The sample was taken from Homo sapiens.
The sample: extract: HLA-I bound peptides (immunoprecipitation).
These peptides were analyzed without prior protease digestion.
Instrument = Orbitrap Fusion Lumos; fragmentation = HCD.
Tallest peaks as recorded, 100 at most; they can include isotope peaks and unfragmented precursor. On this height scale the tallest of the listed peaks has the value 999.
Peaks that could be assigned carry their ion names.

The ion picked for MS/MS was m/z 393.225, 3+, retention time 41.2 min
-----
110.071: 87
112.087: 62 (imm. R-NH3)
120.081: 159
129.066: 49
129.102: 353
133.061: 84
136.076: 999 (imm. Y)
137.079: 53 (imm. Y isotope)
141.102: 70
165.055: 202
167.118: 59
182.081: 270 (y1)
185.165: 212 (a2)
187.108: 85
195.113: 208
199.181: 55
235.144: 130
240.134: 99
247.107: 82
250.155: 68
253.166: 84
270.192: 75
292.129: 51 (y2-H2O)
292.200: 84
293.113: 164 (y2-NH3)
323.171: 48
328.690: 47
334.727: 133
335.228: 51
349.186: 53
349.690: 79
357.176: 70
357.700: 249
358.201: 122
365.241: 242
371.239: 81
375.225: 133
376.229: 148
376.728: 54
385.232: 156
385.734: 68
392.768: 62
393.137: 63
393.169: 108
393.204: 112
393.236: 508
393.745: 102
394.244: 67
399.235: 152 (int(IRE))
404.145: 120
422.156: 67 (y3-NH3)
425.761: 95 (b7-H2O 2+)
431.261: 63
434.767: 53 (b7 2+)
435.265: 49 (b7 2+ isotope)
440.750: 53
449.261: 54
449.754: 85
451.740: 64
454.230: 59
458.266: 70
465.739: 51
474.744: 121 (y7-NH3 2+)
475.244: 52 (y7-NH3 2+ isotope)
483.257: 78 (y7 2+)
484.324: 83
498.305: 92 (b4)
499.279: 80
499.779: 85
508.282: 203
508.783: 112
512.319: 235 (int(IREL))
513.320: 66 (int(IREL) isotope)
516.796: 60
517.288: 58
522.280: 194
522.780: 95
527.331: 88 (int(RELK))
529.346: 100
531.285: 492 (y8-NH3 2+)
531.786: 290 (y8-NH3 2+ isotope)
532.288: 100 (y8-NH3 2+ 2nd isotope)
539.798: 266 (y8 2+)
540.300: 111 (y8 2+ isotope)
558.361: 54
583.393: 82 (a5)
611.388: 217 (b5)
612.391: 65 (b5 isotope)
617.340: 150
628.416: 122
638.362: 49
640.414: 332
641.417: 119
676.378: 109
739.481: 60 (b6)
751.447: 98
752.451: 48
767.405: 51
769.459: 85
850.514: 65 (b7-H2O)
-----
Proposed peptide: VIRELKEQY (99%)
Monoisotopic mass: 1176.6503 Da
Share of listed intensity explained: 38%
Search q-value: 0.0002
Species: Homo sapiens
Measured neutral mass: 1176.653 Da
Stretches of unproven order: R3-E4